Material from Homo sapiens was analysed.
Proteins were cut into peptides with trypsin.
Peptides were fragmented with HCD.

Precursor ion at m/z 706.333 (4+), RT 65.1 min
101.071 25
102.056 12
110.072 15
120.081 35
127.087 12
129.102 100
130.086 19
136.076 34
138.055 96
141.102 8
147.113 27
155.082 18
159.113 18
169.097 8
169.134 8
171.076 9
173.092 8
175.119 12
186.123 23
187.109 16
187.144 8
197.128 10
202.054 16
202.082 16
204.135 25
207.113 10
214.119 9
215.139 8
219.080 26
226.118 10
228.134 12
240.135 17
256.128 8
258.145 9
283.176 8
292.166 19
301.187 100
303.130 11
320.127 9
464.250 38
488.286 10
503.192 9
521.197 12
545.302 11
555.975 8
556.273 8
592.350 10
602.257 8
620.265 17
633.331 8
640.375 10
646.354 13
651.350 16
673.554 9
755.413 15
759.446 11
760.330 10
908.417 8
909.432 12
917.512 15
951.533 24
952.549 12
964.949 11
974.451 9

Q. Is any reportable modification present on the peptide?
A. Yes, the peptide has oxidation on M2 and carbamidomethylation on C11.

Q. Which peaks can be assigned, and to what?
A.
101.071	immonium Q
120.081	immonium F
129.102	y1-H2O
130.086	y1-NH3
136.076	immonium Y
147.113	y1
155.082	b2-CH4SO
186.123	y2-H2O
187.109	y2-NH3
204.135	y2
219.080	b2
240.135	int. VAS-H2O
256.128	b3-CH4SO
258.145	int. VAS
283.176	y3-H2O
301.187	y3
303.130	int. TSN
320.127	b3
464.250	y4
488.286	int. PVYK
503.192	b5-H2O
521.197	b5
556.273	b6-CH4SO
592.350	y5
602.257	b6-H2O
620.265	b6
651.350	int. PVYKY
755.413	y6
760.330	b8-H2O
909.432	y15^2
951.533	y8
964.949	y16-NH3^2

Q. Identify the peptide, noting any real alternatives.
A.
#1 AM(+15.99)TSNVASVQC(+57.02)DNSDKFPVYKYPGK | high